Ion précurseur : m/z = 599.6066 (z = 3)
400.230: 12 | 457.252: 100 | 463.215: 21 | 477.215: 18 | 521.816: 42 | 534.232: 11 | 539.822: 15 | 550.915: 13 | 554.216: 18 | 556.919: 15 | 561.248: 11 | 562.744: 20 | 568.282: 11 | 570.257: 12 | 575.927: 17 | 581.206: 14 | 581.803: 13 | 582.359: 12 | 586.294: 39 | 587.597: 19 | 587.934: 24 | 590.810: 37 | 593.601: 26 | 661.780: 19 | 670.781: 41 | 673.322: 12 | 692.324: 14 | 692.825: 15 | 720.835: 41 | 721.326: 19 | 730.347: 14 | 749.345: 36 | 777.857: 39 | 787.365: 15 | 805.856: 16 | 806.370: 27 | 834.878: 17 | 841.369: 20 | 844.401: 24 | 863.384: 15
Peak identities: {"y4": 400.230, "y5": 457.252, "b11++": 477.215, "b13++": 534.232, "y19+++": 556.919, "b14++": 562.744, "y6-H2O": 568.282, "y20+++": 575.927, "y6": 586.294, "parent-H2O+++": 593.601, "b16-H2O++": 661.780, "b16++": 670.781, "y7": 673.322, "y14++": 692.324, "y14++ isotope": 692.825, "y15++": 720.835, "y8": 730.347, "y16++": 749.345, "y17++": 777.857, "y9": 787.365, "b19++": 805.856, "y18++": 806.370, "y19++": 834.878, "b20++": 841.369, "y10": 844.401, "y20++": 863.384}
Proposed sequence: AGGGGGGGRYYGGGSEGGRAP (99%)
Elemental formula: C73H109N27O27
Precursor error: -0.4 ppm
Bond coverage: 16 of 20
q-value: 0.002
Protein match: Heterogeneous nuclear ribonucleoprotein L (HNRNPL, P14866)
Location: 38-58
Measured neutral mass: 1795.798 Da
Order not shown by the fragments: G8-Y11, G18-R19

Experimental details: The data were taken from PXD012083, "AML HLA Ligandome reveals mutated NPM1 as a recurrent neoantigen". Sample origin: Homo sapiens. Measurement was carried out with no protease digestion. The peptide ions were fragmented by CID.